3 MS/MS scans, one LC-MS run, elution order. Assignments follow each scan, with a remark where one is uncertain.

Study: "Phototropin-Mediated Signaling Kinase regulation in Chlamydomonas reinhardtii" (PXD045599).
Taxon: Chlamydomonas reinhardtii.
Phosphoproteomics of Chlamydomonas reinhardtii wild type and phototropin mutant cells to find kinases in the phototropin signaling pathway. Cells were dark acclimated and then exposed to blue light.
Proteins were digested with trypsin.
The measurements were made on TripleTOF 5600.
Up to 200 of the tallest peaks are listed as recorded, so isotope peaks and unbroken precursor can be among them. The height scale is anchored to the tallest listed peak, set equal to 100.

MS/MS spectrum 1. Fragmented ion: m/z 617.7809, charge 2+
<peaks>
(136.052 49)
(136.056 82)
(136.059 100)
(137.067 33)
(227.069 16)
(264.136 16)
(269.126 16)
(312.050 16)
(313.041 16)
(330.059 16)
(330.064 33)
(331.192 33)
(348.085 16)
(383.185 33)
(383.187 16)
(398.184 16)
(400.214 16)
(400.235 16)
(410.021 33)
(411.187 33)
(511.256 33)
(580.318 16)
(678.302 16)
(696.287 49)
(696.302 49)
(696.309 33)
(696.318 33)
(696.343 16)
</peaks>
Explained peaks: 331.192 [y3 +PSK], 696.302 [y6 +PTS(ph)], 411.187 [b4], 400.214 [y4-98]
Proposed peptide: (pyro)-QEAVQPTS(ph)PSK (prob. 0.75); (pyro)-QEAVQPTSPS(ph)K (prob. 0.10); something else (prob. 0.15)
Source protein: Pyruvate kinase (CHLRE_05g234700v5, A0A2K3DST4) | Neutral mass: 1233.547 Da

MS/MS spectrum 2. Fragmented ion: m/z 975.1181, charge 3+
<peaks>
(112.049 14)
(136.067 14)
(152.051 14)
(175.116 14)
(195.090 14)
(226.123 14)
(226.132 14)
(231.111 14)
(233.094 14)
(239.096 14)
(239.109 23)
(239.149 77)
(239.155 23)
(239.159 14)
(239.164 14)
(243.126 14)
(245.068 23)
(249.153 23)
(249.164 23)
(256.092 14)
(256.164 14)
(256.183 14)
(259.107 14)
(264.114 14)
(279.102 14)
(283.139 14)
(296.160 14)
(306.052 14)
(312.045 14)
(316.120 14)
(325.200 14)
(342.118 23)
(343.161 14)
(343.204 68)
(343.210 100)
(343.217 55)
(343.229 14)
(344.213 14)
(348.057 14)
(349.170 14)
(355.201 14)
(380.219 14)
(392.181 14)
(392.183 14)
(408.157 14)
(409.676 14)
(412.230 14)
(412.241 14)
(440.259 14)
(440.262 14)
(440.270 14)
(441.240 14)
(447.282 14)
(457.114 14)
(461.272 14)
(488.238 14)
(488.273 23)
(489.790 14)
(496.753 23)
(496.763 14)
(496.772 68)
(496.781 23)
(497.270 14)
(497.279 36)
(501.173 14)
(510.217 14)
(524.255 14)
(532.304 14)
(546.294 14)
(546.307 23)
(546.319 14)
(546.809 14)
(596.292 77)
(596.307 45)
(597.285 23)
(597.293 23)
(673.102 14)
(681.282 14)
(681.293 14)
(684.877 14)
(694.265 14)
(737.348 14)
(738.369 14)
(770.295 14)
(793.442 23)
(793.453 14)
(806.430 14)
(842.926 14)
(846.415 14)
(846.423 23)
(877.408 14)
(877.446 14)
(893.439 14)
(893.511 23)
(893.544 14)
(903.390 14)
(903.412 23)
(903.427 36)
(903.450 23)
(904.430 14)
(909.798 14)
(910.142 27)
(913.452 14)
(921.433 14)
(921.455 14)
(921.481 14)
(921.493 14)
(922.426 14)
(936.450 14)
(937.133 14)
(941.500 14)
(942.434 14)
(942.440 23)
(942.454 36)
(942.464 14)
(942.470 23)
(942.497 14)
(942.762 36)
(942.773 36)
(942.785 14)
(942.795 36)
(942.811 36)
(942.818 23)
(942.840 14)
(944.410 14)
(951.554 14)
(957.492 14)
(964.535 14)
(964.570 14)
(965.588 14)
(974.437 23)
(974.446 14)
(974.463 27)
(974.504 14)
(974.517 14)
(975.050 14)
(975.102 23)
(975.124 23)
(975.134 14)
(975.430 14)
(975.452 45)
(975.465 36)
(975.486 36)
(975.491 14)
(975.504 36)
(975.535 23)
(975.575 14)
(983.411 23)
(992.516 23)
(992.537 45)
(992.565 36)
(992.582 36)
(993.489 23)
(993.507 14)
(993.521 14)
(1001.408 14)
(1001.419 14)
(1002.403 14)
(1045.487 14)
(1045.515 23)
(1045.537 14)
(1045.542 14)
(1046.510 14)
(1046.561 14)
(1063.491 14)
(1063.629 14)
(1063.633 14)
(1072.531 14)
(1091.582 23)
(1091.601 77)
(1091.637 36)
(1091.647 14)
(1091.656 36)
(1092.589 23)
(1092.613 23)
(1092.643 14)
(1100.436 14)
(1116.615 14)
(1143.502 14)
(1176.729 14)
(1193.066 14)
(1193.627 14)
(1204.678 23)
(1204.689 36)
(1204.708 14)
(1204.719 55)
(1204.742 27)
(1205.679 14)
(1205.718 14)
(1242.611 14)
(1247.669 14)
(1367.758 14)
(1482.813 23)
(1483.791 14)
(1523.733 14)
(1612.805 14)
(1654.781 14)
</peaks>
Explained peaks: 175.116 [y1 +R], 343.210 [y3 +PA], 510.217 [y4 +S(ph)], 681.282 [y6 +GN], 409.676 [y7(2+) +H], 256.183 [b2 +VR], 440.262 [b4 +PS], 793.442 [b7 +PQQ], 921.493 [b8 +Q], 992.537 [b9 +A], 496.763 [b9(2+)], 1091.601 [b10 +V], 546.307 [b10(2+)], 1204.678 [b11 +L], 1367.758 [b12 +Y], 806.430 [b14(2+) +DE], 877.446 [b16(2+) +AA], 325.200 [y3-18], 412.230 [y4-98], 1001.408 [y10-98], 239.149 [b2-17], 964.535 [a9], 942.440 [precursor-98(3+)], 975.102 [precursor(3+)], 343.161 [internal-EAAA], 392.183 [internal-LYD], 344.213 [y3 M+1], 546.809 [b10(2+) M+1], 975.430 [precursor(3+) M+1], 1002.403 [y10-98 M+1]
Proposed peptide: VRPSPQQQAVLYDEAAAGGS(ph)HGNS(ph)PAR (prob. 0.80); VRPSPQQQAVLY(ph)DEAAAGGSHGNS(ph)PAR (prob. 0.10); something else (prob. 0.10)
Source protein: Uncharacterized protein (CHLRE_12g498150v5, A0A2K3D3E8) | Neutral mass: 2922.332 Da

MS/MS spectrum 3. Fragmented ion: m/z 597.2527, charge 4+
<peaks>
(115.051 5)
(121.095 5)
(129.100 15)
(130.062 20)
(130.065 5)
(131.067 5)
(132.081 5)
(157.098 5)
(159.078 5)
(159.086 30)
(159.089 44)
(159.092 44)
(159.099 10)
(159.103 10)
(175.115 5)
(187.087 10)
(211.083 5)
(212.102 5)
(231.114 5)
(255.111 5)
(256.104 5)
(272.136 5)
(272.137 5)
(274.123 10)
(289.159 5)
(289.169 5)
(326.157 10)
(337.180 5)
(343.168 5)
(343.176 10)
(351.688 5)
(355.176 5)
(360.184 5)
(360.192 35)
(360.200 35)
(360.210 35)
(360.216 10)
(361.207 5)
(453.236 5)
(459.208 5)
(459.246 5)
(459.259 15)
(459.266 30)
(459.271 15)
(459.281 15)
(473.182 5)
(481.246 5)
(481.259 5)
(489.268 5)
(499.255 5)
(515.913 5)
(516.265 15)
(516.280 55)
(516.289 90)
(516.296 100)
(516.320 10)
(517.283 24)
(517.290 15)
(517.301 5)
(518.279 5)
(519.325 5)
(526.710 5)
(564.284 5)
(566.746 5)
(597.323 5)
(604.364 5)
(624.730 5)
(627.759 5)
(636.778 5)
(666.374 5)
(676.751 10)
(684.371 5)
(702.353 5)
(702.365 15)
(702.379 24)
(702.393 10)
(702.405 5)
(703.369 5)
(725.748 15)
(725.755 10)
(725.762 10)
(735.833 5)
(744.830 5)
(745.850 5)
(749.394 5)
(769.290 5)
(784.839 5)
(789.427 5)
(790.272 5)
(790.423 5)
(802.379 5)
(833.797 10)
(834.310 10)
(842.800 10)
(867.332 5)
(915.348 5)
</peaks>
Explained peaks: 289.159 [y2 +NR], 360.200 [y3 +A], 459.266 [y4 +V], 516.289 [y5 +G], 702.365 [y6 +W], 351.688 [y6(2+)], 624.730 [b10(2+)], 725.755 [b12(2+) +SD], 842.800 [b14(2+) +FS], 272.136 [y2-17], 343.176 [y3-17], 499.255 [y5-17], 749.394 [b7-18], 676.751 [b12-98(2+)], 790.272 [b13-18(2+)], 833.797 [b14-18(2+)], 915.348 [b16-98(2+)], 159.092 [imm. W], 361.207 [y3 M+1]
Proposed peptide: LTGKHETS(ph)S(ph)M(ox)SDFSWGVANR (prob. 0.10); LT(ph)GKHETS(ph)SM(ox)SDFSWGVANR (prob. 0.10); LTGKHET(ph)S(ph)SM(ox)SDFSWGVANR (prob. 0.10); LTGKHET(ph)SS(ph)M(ox)SDFSWGVANR (prob. 0.10); something else (prob. 0.60)
Neutral mass: 2384.982 Da